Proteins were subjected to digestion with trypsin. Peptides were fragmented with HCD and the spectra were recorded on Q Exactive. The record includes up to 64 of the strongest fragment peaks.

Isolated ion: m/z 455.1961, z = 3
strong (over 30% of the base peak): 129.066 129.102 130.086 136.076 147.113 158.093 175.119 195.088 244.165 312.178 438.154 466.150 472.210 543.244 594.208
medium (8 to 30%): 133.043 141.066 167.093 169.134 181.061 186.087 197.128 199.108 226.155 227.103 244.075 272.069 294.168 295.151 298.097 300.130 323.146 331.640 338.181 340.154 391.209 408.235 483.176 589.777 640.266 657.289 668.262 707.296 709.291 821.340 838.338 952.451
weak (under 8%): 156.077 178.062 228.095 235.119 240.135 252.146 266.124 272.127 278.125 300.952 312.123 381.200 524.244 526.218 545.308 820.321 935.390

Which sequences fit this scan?
  [-17.0265]-QC[+57.0215]GHQINAC[+57.0215]HR, probability 99%

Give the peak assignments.
133.04: imm(C(cam)); 158.09: y_1-NH3; 175.12: y_1; 228.10: y_3-NH3²⁺; 244.08: a_2; 272.07: b_2; 272.13: y_4²⁺; 294.17: y_2-H2O; 295.15: y_2-NH3; 312.18: y_2; 323.15: int. GHQ; 438.15: a_4; 466.15: b_4; 472.21: y_3; 483.18: int. C[+57.0215]GHQ; 526.22: y_4-NH3; 543.24: y_4; 594.21: b_5; 640.27: y_5-NH3; 657.29: y_5; 707.30: b_6; 821.34: b_7

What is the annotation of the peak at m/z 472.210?
The identity of the m/z 472.210 peak is y_3: the last 3 residues (CHR), charge 1+.

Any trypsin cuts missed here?
None.

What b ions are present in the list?
b2, b4, b5, b6 and b7.

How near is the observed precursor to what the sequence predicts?
The m/z calculates to 455.1963, so the error is -0.4 ppm.